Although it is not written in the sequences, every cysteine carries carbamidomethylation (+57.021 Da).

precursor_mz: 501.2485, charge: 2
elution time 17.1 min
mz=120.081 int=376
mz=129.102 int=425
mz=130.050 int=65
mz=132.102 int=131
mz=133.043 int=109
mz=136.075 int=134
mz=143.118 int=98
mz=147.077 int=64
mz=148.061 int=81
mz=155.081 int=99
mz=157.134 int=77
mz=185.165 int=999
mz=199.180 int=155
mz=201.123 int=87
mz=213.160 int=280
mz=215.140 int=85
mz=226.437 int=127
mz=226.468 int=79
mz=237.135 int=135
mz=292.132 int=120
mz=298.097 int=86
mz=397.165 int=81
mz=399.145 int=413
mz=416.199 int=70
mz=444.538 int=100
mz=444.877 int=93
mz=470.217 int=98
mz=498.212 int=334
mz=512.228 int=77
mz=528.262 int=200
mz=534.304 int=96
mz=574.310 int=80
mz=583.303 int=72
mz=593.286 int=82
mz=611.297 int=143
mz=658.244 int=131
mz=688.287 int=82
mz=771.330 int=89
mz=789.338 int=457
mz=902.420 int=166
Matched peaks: 789.338 [y7], 902.420 [y8 +L], 213.160 [b2 +VL], 528.262 [b5 +DEA], 771.330 [y7-18], 185.165 [a2]
ID: VLDEADSPR, probability 0.90
Elemental formula: C41H68N12O17; Precursor mass error: -0.1 ppm; Matched intensity: 33%; Measured neutral mass: 1000.482 Da

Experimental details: The biological source of the sample is Homo sapiens. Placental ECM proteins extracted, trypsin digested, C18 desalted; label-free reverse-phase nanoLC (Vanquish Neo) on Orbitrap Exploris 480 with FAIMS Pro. Experimental condition: material: decellularized placental extracellular matrix. Proteolytic enzyme: trypsin. Instrument = Orbitrap Exploris 480.